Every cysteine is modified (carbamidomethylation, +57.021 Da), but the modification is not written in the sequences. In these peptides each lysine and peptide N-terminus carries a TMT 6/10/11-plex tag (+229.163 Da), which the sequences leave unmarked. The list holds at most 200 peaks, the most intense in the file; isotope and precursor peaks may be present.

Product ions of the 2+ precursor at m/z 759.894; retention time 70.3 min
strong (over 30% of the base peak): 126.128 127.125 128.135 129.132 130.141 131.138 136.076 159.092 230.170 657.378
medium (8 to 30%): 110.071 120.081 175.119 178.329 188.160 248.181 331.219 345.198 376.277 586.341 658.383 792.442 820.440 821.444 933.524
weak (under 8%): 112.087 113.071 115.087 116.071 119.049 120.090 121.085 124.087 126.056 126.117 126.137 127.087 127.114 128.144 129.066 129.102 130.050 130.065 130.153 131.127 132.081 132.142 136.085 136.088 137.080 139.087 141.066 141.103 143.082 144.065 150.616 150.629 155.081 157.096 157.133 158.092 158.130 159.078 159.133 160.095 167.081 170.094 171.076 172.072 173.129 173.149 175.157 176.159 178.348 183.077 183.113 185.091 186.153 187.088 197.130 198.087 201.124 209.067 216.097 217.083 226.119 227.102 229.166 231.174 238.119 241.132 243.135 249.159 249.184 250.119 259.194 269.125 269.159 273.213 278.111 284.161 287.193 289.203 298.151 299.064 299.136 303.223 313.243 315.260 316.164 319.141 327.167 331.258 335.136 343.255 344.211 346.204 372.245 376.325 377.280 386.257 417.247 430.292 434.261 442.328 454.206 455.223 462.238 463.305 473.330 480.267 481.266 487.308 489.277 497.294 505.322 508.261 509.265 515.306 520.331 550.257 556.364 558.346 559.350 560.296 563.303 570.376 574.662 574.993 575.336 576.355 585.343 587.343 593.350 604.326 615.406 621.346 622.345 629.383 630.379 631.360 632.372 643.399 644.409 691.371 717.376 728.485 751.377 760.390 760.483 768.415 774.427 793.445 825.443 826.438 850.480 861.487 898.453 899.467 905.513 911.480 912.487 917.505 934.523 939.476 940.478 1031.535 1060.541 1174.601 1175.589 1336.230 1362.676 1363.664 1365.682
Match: DYIFGNYIER - 99%
Molecular formula: C68[13C]4H104N15[15N]O20; Calculated monoisotopic mass: 1517.7717 Da; Taxon: Homo sapiens; Precursor neutral mass: 1517.773 Da
Peak annotations:
175.12	y1+
417.25	y3+
751.38	y6+
898.45	y7+
1174.60	y9+
345.20	b1+
508.26	b2+
621.35	b3+
768.42	b4+
825.44	b5+
939.48	b6+
158.09	y1-NH3+
480.27	a2+
593.35	a3+
911.48	a6+
112.09	immonium R-NH3
120.08	immonium F
136.08	immonium Y
230.17	cleaved tag
126.12	tag reporter
126.13	tag reporter
126.14	tag reporter
127.13	tag reporter
128.14	tag reporter
129.13	tag reporter
130.14	tag reporter
131.14	tag reporter
121.09	immonium F isotope
132.14	tag reporter isotope
137.08	immonium Y isotope
231.17	cleaved tag isotope
346.20	b1+ isotope
481.27	a2+ isotope
509.27	b2+ isotope
622.35	b3+ isotope
912.49	a6+ isotope
940.48	b6+ isotope

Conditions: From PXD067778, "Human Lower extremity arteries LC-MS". The origin of the sample is Homo sapiens. Experimental condition: material: lower extremity artery. Proteins were proteolysed with trypsin. Note that the data were acquired on TripleTOF 5600 with HCD fragmentation.